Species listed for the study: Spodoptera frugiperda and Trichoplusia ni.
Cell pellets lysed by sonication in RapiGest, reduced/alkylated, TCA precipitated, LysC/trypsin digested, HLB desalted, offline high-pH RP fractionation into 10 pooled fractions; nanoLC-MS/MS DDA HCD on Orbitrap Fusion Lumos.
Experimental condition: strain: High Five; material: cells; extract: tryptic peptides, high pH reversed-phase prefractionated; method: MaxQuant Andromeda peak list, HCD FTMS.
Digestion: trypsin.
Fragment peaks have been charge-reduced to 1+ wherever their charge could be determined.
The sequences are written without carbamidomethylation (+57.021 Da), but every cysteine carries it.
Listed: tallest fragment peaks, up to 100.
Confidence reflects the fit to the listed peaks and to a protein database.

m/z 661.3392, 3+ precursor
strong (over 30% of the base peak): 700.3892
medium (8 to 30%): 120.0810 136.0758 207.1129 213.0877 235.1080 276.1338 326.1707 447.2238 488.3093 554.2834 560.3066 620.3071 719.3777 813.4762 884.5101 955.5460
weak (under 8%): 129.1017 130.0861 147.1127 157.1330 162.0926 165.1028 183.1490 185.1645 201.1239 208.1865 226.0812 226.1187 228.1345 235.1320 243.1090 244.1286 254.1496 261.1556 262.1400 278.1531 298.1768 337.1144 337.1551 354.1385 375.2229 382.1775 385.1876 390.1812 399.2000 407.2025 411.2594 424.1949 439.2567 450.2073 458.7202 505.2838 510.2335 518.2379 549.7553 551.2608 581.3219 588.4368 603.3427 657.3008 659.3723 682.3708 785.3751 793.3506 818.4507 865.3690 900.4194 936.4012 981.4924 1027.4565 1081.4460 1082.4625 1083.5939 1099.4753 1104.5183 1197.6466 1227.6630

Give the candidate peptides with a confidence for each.
SFFQFQNQAAIPDLIDK (0.99)

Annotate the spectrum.
120.08 imm(F) | 129.10 y1-H2O | 130.09 y1-NH3 | 147.11 y1 | 207.11 a2 | 213.09 int. PD | 235.11 b2 | 243.11 int. QN | 244.13 y2-H2O | 262.14 y2 | 276.13 int. FQ | 326.17 int. IPD | 375.22 y3 | 382.18 b3 | 439.26 int. IPDL | 488.31 y4 | 510.23 b4 | 518.24 int. QFQN | 551.26 int. FQFQ | 554.28 int. PDLID | 603.34 y5 | 657.30 b5 | 682.37 y6-H2O | 700.39 y6 | 785.38 b6 | 813.48 y7 | 884.51 y8 | 955.55 y9 | 1027.46 b8 | 1083.59 y10 | 1197.65 y11